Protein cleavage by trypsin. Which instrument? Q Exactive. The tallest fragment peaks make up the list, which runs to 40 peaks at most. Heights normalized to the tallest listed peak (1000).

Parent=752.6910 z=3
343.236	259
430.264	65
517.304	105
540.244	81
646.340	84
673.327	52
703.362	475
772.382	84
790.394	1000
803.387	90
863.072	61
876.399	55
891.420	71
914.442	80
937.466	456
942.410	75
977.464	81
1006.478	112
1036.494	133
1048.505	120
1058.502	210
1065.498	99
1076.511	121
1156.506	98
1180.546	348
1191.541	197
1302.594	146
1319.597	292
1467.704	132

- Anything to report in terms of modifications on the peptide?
  No, none.

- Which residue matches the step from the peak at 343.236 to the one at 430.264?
  The peaks are 87.028 apart, matching serine (S) with residue mass 87.032.

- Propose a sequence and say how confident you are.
  ANGYFVHSTVDQFSGESSPVK 99%

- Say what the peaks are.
  y3+ (343.236), y4+ (430.264), y5+ (517.304), y6+ (646.340), y7+ (703.362), y8-H2O+ (772.382), y8+ (790.394), b8+ (876.399), y9+ (937.466), b9+ (977.464), y10-NH3+ (1048.505), b10-H2O+ (1058.502), b10+ (1076.511), y11+ (1180.546), b11+ (1191.541), b12-NH3+ (1302.594), b12+ (1319.597), y14+ (1467.704)